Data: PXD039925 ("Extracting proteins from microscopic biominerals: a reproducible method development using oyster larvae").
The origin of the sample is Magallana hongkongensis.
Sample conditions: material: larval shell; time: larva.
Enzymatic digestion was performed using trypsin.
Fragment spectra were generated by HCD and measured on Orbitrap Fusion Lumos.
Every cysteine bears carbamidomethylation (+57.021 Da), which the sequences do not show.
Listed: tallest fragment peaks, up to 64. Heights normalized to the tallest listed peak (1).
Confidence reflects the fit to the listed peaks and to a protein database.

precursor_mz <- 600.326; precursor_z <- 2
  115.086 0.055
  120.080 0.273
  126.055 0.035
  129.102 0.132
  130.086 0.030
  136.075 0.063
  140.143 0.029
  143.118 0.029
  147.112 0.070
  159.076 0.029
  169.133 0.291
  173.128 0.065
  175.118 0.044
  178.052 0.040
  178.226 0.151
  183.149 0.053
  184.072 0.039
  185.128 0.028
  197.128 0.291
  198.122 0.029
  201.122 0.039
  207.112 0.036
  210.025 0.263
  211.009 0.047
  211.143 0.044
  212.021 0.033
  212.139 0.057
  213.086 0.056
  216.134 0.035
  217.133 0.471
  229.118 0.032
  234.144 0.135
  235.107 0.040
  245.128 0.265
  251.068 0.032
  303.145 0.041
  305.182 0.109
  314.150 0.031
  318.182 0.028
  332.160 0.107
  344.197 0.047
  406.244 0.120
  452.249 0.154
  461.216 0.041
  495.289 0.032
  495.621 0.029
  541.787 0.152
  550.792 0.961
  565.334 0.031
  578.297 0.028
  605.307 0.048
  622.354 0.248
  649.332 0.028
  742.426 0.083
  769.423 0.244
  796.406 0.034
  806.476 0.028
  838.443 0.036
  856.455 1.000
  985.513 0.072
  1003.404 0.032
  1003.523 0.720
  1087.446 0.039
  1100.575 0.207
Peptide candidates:
- VPFSFGLFASK (confidence 99%)
Elemental formula: C60H86N12O14 | Monoisotopic mass: 1198.6386 Da | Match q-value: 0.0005 | Order not shown by the fragments: none
Assigned peaks:
y8	856.455
y10++	550.792
y9	1003.523
PF-CO internal	217.133
a2	169.133
b2	197.128
Imm-F	120.080
PF internal	245.128
y6	622.354
y7	769.423
y10	1100.575
y4	452.249
y10-H2O++	541.787
y2	234.144
y1-H2O	129.102
y3	305.182
PFS internal	332.160
y9-H2O	985.513
y1	147.112
b3	344.197
FS internal	235.107
FS-CO internal	207.112
y8-H2O	838.443
y2-H2O	216.134
y5	565.334
PFS-H2O internal	314.150
y1-NH3	130.086
AS internal	159.076
FGL internal	318.182
PFSFGL internal	649.332
b5	578.297